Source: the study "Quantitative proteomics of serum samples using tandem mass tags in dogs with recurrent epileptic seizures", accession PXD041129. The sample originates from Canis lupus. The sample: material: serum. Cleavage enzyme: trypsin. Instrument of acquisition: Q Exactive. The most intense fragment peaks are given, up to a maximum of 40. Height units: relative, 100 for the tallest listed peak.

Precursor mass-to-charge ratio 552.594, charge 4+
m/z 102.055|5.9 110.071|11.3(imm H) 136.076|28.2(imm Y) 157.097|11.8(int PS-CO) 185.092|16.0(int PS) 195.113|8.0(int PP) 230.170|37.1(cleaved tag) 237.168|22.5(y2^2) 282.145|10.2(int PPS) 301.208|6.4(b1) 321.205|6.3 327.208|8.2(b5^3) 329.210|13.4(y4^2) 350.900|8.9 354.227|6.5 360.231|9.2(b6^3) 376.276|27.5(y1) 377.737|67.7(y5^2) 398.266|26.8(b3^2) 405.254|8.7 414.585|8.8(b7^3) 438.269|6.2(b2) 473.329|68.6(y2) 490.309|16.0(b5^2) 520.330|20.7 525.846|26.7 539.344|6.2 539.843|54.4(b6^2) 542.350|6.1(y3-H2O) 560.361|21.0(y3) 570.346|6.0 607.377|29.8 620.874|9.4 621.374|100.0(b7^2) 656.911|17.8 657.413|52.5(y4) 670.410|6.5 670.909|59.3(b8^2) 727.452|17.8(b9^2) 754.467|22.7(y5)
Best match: [+229.1629]-AHK[+229.1629]PSVYVLPPSPK[+229.1629]
Conf.: very strong, 99%
Mods: a TMT 6/10/11-plex tag on the N-terminus, a TMT 6/10/11-plex tag on K3 and a TMT 6/10/11-plex tag on K14
Explained intensity: 82%
Backbone bonds with an ion: 12 of 13
Residues whose order the peaks leave open: P4-S5